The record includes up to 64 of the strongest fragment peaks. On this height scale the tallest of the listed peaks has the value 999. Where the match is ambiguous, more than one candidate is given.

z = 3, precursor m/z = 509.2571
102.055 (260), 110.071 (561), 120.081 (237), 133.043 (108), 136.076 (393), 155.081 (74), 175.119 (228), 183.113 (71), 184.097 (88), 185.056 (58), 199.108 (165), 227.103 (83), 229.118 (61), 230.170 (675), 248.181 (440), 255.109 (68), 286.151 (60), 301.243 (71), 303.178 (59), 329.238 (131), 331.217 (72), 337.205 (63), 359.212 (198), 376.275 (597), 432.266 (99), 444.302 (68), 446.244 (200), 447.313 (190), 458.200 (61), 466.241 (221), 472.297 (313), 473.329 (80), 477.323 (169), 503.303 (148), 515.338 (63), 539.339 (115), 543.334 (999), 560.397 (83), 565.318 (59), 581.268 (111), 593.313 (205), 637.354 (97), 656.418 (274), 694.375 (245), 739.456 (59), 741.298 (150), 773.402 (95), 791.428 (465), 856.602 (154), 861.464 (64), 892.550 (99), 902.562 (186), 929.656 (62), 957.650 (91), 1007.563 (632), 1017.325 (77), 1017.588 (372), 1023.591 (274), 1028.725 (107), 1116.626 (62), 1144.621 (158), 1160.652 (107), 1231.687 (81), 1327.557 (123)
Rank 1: [+229.1629]-ELALEC[+57.0215]DYQR
Conf.: 0.99
Chemical formula: C62[13C]4H105N16[15N]O22S
Monoisotopic mass: 1524.7445 Da
Mass error: +3.2 ppm
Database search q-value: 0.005
Organism: Homo sapiens
Fragment annotation:
102.055 260 imm. E
110.071 561 n/a
120.081 237 n/a
133.043 108 imm. C(cam)
136.076 393 imm. Y
155.081 74 n/a
175.119 228 y1
183.113 71 n/a
184.097 88 n/a
185.056 58 n/a
199.108 165 n/a
227.103 83 n/a
229.118 61 n/a
230.170 675 cleaved tag
248.181 440 n/a
255.109 68 n/a
286.151 60 y2-NH3
301.243 71 n/a
303.178 59 y2
329.238 131 n/a
331.217 72 a1
337.205 63 n/a
359.212 198 b1
376.275 597 n/a
432.266 99 n/a
444.302 68 a2
446.244 200 n/a
447.313 190 n/a
458.200 61 n/a
466.241 221 y3
472.297 313 b2
473.329 80 n/a
477.323 169 n/a
503.303 148 n/a
515.338 63 a3
539.339 115 n/a
543.334 999 b3
560.397 83 n/a
565.318 59 n/a
581.268 111 y4
593.313 205 n/a
637.354 97 n/a
656.418 274 b4
694.375 245 n/a
739.456 59 n/a
741.298 150 y5
773.402 95 n/a
791.428 465 n/a
856.602 154 n/a
861.464 64 n/a
892.550 99 n/a
902.562 186 n/a
929.656 62 n/a
957.650 91 n/a
1007.563 632 n/a
1017.325 77 n/a
1017.588 372 n/a
1023.591 274 n/a
1028.725 107 n/a
1116.626 62 n/a
1144.621 158 n/a
1160.652 107 n/a
1231.687 81 n/a
1327.557 123 n/a

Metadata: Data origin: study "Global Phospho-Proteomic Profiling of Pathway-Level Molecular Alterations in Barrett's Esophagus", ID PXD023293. The sample derives from Homo sapiens. Digestion of the proteins employed trypsin. The instrument in this experiment was Q Exactive HF-X. These are deconvoluted peaks, so an ion of higher charge, the precursor included, can appear at its 1+ m/z.